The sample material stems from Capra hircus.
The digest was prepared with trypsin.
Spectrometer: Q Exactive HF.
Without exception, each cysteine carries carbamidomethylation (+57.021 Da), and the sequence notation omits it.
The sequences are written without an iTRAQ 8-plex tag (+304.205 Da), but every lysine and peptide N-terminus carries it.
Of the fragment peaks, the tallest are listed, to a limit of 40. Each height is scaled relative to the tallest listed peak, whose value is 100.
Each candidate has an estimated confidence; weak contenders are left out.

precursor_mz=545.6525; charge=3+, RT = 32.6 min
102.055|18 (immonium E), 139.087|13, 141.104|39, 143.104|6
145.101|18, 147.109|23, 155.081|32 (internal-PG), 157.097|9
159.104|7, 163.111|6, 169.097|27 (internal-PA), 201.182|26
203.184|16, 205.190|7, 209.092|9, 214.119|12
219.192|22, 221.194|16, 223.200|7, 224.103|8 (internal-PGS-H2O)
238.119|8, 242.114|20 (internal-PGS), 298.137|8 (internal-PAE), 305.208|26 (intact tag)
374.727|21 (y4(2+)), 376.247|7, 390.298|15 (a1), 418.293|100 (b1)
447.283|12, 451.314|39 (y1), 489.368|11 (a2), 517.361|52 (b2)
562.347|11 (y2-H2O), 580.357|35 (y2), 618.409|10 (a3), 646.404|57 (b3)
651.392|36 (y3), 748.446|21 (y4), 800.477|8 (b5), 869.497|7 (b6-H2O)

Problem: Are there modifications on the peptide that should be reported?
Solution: None to report.

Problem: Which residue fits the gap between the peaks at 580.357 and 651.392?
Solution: The gap equals 71.035 and corresponds to alanine (A), which has a residue mass of 71.037.

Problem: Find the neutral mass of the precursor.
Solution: Evaluating 3 × (m/z − 1.00728) gives 1633.936 Da.

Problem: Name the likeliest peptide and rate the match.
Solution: LVEPGSPAEK (confidence 99%)

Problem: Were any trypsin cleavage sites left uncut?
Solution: None were missed.

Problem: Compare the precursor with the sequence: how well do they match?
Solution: m/z (calc) = 545.6573; error = -8.8 ppm.

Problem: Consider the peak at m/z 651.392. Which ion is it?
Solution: Peak at m/z 651.392, assigned y3: the last 3 residues (AEK), charge 1+.

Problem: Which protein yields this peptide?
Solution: Na(+)/H(+) exchange regulatory cofactor NHE-RF1 (NHERF1, A0A8C2S455), residues 41 to 50.